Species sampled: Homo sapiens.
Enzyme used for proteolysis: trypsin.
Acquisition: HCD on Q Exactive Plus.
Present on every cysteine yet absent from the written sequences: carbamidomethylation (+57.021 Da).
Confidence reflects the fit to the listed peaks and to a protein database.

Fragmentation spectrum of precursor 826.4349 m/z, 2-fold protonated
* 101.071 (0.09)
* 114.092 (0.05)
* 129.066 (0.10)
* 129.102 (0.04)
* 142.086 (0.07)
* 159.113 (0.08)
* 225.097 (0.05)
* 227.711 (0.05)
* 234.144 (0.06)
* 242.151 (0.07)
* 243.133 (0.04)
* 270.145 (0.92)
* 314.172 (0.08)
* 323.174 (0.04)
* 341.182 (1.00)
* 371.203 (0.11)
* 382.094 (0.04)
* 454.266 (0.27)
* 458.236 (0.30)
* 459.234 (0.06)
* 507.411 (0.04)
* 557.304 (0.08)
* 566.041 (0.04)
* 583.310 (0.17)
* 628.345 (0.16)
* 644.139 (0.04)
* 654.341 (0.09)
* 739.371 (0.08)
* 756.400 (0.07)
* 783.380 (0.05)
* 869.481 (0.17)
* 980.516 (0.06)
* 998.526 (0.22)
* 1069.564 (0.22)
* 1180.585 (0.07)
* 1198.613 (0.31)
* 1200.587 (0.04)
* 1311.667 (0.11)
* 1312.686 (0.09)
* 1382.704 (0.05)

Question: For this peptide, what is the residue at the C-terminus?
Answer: K, that is, lysine.

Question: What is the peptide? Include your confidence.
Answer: [+27.9949]-IQALEAELQAVSHSK
Certainty: 90%

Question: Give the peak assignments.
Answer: imm(Q) 101.071, a1 114.092, y1-H2O 129.102, b1 142.086, SH internal 225.097, y2 234.144, a2 242.151, LE internal 243.133, b2 270.145, ALE internal 314.172, b3-H2O 323.174, b3 341.182, y3 371.203, b4 454.266, y4 458.236, y5 557.304, b5 583.310, y6 628.345, b6 654.341, y7-NH3 739.371, y7 756.400, b7 783.380, y8 869.481, y9-H2O 980.516, y9 998.526, y10 1069.564, y11-H2O 1180.585, y11 1198.613

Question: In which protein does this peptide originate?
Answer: Golgin subfamily A member 3 (GOLGA3, Q08378), residues 1044 to 1058.